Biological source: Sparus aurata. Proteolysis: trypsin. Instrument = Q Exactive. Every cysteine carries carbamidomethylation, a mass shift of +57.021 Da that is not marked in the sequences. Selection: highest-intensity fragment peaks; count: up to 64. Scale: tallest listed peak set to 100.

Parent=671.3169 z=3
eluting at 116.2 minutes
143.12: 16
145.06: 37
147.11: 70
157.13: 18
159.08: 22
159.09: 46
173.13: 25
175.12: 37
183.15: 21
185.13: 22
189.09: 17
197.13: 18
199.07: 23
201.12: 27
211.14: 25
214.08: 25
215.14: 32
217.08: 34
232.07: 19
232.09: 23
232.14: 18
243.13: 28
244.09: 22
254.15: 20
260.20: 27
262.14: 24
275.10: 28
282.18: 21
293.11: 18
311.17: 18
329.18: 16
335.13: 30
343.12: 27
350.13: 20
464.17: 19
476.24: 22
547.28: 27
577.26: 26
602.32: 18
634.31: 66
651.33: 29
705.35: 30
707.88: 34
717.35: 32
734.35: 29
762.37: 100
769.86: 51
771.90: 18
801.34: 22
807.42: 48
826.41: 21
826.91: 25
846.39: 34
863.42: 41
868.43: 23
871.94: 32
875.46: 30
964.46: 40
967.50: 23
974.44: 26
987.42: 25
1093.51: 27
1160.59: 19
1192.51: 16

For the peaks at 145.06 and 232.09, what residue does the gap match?
Peak-to-peak difference 87.03; matches serine (S), residue mass 87.03.

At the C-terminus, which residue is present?
K = lysine.

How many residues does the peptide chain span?
It contains 18 residues.

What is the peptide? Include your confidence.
{"SGSELACFDAVKDDAWLK": "very high"}

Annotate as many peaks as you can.
147.11 is y1, 769.86 is y13(2+), 159.09 is immonium W, 145.06 is b2, 875.46 is y7, 734.35 is y12(2+), 343.12 is b4-18, 260.20 is y2, 826.91 is y14(2+)+i, 214.08 is b3-18, 232.09 is b3, 826.41 is y14(2+), 1160.59 is y10

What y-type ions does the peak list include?
y1, y2, y7, y10, y12, y13 and y14.

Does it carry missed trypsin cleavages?
1 left uncut: after K12.

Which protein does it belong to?
Malate dehydrogenase (MDH1, A0A671TZV7), residues 214 to 231.